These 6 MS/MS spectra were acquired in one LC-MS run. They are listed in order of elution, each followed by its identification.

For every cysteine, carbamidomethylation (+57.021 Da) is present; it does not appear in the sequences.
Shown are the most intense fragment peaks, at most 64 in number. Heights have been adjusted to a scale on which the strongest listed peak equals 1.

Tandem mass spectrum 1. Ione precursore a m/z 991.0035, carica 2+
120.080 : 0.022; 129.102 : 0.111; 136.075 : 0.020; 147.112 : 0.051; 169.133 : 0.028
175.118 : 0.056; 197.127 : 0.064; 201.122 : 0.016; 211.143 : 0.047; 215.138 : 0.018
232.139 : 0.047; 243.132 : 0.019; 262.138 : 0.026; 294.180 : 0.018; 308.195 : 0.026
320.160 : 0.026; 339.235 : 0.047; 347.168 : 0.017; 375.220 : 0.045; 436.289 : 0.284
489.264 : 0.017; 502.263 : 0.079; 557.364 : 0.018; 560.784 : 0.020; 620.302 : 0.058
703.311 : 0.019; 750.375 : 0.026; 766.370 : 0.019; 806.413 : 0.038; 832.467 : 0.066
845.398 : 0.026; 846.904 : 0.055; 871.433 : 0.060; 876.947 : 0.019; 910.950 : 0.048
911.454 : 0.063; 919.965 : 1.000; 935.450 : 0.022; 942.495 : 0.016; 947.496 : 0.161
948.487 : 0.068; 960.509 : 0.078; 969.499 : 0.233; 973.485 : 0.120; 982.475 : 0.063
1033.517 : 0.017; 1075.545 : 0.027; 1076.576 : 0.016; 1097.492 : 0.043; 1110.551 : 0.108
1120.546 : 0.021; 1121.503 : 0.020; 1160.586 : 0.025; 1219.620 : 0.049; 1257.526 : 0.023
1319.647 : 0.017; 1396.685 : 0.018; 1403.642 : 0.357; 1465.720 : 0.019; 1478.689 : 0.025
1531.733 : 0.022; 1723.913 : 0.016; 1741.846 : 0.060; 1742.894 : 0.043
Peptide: [+43.0058]-VPPIKPNAGEESVMNLDK
Conf.: very high
PTMs: carbamylation on the N-terminus
Bond coverage: 12 of 17
Protein's organism: Homo sapiens
Fragment annotation: 919.965 = y17++, 1403.642 = y13, 436.289 = int(PPIK), 129.102 = y1-H2O, 982.475 = p-NH3++, 911.454 = y17-NH3++, 871.433 = y16++, 1741.846 = y16, 620.302 = y5, 147.112 = y1, 910.950 = y17-H2O++, 211.143 = int(PI), 339.235 = int(PIK), 375.220 = y3, 806.413 = y7, 262.138 = y2, 308.195 = int(PPI), 935.450 = y8, 1531.733 = y14, 1121.503 = y10, 766.370 = y14++, 489.264 = y4

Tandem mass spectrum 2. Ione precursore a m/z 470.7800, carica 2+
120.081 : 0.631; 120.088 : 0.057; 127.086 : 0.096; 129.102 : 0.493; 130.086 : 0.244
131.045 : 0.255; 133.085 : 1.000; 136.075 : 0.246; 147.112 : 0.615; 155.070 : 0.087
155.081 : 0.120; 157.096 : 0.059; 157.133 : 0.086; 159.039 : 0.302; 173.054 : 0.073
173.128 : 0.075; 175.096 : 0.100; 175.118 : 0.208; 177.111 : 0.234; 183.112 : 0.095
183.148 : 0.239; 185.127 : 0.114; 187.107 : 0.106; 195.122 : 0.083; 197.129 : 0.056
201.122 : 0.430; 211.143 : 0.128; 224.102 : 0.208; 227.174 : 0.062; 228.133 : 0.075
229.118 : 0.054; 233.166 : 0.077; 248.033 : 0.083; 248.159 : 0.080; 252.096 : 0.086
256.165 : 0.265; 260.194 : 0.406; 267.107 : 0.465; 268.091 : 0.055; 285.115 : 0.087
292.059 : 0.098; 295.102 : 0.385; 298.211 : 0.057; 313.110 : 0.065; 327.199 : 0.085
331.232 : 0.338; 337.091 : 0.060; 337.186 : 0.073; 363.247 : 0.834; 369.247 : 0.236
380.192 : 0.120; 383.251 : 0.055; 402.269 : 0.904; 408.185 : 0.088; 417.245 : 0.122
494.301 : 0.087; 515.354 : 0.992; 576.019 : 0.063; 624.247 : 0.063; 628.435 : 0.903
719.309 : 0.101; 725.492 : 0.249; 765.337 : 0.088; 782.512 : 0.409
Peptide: [+43.0058]-DGPLLAALK
Conf.: high
PTMs: carbamylation on the N-terminus
Bond coverage: 8 of 8
Protein's organism: Homo sapiens
Fragment annotation: 515.354 = y5, 402.269 = y4, 628.435 = y6, 363.247 = y7++, 147.112 = y1, 129.102 = y1-H2O, 782.512 = y8, 260.194 = y2, 295.102 = b3-H2O, 331.232 = y3, 159.039 = b1, 256.165 = int(LAA), 131.045 = a1, 725.492 = y7, 130.086 = y1-NH3, 183.148 = int(PL-CO), 369.247 = int(LLAA), 211.143 = int(PL), 155.081 = int(GP), 185.127 = int(LA), 127.086 = int(GP-CO), 408.185 = b4-H2O, 285.115 = a3, 157.133 = int(LA-CO), 313.110 = b3, 227.174 = int(LL), 298.211 = int(LLA), 383.251 = y8-NH3++

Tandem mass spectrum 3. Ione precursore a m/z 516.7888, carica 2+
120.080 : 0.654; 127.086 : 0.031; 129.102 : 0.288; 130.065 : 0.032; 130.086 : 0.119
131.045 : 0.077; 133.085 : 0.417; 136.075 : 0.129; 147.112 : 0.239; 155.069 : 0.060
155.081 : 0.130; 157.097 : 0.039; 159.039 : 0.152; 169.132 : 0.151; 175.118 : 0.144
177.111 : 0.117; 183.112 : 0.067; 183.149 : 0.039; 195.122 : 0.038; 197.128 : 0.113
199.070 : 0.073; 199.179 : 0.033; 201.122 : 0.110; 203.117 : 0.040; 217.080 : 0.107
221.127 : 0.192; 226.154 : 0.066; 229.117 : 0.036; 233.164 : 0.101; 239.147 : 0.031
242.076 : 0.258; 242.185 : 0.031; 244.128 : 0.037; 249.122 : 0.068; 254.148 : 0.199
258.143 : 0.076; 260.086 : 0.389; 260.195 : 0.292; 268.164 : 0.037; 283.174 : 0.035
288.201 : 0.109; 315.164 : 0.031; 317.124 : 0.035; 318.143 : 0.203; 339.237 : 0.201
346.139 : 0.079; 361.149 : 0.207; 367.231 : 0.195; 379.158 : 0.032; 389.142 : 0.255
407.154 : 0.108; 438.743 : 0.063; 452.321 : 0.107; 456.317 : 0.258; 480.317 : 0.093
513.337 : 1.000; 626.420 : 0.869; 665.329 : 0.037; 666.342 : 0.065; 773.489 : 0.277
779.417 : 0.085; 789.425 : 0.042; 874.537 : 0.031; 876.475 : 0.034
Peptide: [+43.0058]-DTFLGPVLK
Conf.: very high
PTMs: carbamylation on the N-terminus
Bond coverage: 7 of 8
Protein's organism: Homo sapiens
Fragment annotation: 513.337 = y5, 626.420 = y6, 120.080 = imm(F), 260.086 = b2, 260.195 = y2, 129.102 = y1-H2O, 773.489 = y7, 242.076 = b2-H2O, 456.317 = y4, 389.142 = b3-H2O, 147.112 = y1, 254.148 = int(GPV), 367.231 = int(LGPV), 221.127 = int(TF-CO), 159.039 = b1, 169.132 = int(PV-CO), 155.081 = int(GP), 130.086 = y1-NH3, 197.128 = int(PV), 407.154 = b3, 131.045 = a1, 249.122 = int(TF), 268.164 = int(LGP), 379.158 = a3, 127.086 = int(GP-CO), 242.185 = y2-H2O, 874.537 = y8

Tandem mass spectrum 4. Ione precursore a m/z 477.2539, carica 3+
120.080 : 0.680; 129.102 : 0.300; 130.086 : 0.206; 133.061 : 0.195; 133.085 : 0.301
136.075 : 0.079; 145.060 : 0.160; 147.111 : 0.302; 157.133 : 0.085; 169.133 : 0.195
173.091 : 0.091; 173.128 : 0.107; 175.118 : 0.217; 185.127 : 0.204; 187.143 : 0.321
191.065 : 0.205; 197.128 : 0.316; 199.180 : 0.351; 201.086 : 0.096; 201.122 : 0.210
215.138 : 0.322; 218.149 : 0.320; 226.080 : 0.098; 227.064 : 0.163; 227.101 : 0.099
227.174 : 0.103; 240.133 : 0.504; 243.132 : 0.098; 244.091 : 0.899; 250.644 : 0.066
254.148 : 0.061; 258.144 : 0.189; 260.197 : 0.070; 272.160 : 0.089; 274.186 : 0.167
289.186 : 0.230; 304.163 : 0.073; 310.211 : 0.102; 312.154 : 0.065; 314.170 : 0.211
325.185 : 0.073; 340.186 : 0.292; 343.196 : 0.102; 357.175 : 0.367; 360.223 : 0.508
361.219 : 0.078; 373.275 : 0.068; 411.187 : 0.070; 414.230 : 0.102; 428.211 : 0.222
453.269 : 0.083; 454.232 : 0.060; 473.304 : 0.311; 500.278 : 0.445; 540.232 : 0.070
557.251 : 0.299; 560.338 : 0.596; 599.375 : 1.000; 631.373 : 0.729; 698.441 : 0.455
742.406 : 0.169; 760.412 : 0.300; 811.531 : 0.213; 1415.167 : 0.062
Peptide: DQIAQ[+0.9840]LEASLAAAK
Conf.: very high
PTMs: deamidation on Q5
Bond coverage: 12 of 13
Protein's organism: Homo sapiens
Fragment annotation: 244.091 = b2, 631.373 = y7, 560.338 = y6, 360.223 = y4, 357.175 = b3, 215.138 = int(Q[+0.9840]L-CO), 218.149 = y2, 473.304 = y5, 147.111 = y1, 760.412 = y8, 129.102 = y1-H2O, 557.251 = b5, 289.186 = y3, 428.211 = b4, 314.170 = int(IAQ[+0.9840]), 201.122 = y2-NH3, 130.086 = y1-NH3, 185.127 = int(IA), 742.406 = y8-H2O, 227.064 = b2-NH3, 343.196 = y4-NH3, 243.132 = int(Q[+0.9840]L), 226.080 = b2-H2O, 201.086 = int(AQ[+0.9840]), 173.091 = int(AQ[+0.9840]-CO), 272.160 = y3-NH3, 157.133 = int(IA-CO), 540.232 = b5-NH3, 411.187 = b4-NH3

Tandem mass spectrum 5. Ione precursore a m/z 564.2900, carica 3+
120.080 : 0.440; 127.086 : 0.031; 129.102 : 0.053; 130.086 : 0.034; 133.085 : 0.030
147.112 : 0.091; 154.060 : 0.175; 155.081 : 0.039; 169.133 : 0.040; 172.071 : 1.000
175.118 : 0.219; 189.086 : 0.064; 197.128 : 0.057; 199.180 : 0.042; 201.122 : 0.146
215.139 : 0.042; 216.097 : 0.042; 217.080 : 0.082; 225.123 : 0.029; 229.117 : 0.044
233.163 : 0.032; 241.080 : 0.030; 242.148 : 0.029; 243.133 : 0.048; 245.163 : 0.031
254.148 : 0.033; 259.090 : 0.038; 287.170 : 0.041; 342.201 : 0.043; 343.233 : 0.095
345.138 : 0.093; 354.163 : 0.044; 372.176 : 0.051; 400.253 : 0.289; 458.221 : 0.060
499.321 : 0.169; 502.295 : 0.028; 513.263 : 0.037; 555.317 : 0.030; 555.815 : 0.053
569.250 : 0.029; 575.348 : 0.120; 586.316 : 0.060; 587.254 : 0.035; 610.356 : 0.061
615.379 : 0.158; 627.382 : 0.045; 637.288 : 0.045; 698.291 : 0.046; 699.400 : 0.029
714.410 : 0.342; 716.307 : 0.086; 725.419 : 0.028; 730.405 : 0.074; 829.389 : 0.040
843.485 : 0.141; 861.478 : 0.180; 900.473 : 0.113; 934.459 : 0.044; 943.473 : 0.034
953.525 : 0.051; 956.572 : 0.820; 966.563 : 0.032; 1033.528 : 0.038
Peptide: SEQLEELFSQVGPVK via the M+1 peak
Conf.: high
PTMs: none
Bond coverage: 11 of 14
Protein's organism: Homo sapiens
Fragment annotation: 120.080 = imm(F), 714.410 = y7, 400.253 = y4, 861.478 = y8, 499.321 = y5, 343.233 = y3, 345.138 = b3, 147.112 = y1, 716.307 = b6, 217.080 = b2, 189.086 = a2, 610.356 = y6-NH3, 458.221 = b4, 197.128 = int(PV), 129.102 = y1-H2O, 372.176 = int(LEE), 243.133 = int(LE), 698.291 = b6-H2O, 627.382 = y6, 354.163 = int(LEE-H2O), 215.139 = int(LE-CO), 216.097 = int(SQ), 829.389 = b7, 169.133 = int(PV-CO), 155.081 = int(GP), 259.090 = int(EE), 130.086 = y1-NH3, 254.148 = int(VGP), 127.086 = int(GP-CO), 241.080 = int(EE-H2O), 242.148 = int(QL), 225.123 = int(LE-H2O), 569.250 = b5-H2O

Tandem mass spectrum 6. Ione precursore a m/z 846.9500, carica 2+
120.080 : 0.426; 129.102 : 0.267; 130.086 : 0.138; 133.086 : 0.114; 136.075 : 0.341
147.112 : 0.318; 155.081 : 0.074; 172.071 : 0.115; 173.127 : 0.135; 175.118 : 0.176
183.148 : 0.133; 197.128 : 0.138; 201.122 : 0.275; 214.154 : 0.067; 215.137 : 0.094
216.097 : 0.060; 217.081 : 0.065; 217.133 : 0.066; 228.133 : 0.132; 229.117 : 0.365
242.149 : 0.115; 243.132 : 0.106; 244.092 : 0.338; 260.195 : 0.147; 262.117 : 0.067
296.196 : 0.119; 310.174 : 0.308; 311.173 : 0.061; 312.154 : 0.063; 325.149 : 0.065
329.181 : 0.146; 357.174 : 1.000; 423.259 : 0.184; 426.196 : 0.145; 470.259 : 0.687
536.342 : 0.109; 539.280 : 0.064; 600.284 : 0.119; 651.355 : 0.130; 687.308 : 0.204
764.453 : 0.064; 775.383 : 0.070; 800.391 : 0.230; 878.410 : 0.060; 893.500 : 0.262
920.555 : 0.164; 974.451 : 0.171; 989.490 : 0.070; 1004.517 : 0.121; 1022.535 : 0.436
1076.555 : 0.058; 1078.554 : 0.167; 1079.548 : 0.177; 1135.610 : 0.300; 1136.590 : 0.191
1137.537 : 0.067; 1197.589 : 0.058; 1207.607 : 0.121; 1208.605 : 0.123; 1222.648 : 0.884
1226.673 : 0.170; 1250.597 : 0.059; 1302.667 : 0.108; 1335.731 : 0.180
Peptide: IDQISIEELDIIYK via the M+1 peak
Conf.: high
PTMs: none
Bond coverage: 11 of 13
Protein's organism: Homo sapiens
Fragment annotation: 357.174 = b3, 1222.648 = y10, 470.259 = b4, 1022.535 = y8, 229.117 = b2, 136.075 = imm(Y), 244.092 = int(DQ), 147.112 = y1, 310.174 = y2, 1135.610 = y9, 201.122 = a2, 129.102 = y1-H2O, 893.500 = y7, 423.259 = y3, 1335.731 = y11, 329.181 = a3, 130.086 = y1-NH3, 1004.517 = y8-H2O, 242.149 = int(QI), 536.342 = y4, 243.132 = int(IE), 215.137 = int(IE-CO), 214.154 = int(QI-CO), 764.453 = y6, 539.280 = b5-H2O, 216.097 = int(DQ-CO)

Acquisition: The sample was sourced from Homo sapiens. Sample conditions: run type: fraction series; strain: HEK293; material: cells; dose: 1 mg peptide; fraction: 01. Proteins were digested with trypsin. Fragmentation | HCD.